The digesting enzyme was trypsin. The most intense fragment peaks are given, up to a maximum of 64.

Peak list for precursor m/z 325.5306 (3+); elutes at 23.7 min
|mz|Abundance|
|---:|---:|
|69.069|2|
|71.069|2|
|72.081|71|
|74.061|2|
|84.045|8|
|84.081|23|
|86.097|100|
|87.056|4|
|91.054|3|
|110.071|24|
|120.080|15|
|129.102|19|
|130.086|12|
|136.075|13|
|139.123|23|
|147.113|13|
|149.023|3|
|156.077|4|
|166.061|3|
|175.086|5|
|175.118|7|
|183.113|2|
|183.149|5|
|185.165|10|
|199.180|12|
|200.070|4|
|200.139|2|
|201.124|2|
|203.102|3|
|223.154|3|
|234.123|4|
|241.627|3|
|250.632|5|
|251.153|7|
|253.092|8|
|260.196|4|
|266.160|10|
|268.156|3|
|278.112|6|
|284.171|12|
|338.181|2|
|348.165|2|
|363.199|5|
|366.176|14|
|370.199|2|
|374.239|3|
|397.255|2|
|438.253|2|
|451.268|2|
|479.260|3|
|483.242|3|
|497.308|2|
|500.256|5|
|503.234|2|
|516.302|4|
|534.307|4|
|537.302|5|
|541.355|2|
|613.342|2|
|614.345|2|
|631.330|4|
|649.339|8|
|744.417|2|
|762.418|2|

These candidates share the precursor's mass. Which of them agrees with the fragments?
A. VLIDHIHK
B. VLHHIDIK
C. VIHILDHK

A, which is VLIDHIHK.

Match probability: 99%
Peak identities: 147.113 [y1]; 74.061 [y1^2]; 284.171 [y2]; 397.255 [y3]; 534.307 [y4]; 649.339 [y5]; 762.418 [y6]; 438.253 [y7^2]; 129.102 [y1-18]; 130.086 [y1-17]; 266.160 [y2-18]; 516.302 [y4-18]; 631.330 [y5-18]; 744.417 [y6-18]; 185.165 [a2]; 253.092 [internal DH]; 366.176 [internal IDH]; 479.260 [internal LIDH]; 503.234 [internal DHIH]; 72.081 [immonium V]; 84.081 [immonium K-17]; 86.097 [immonium L/I]; 110.071 [immonium H]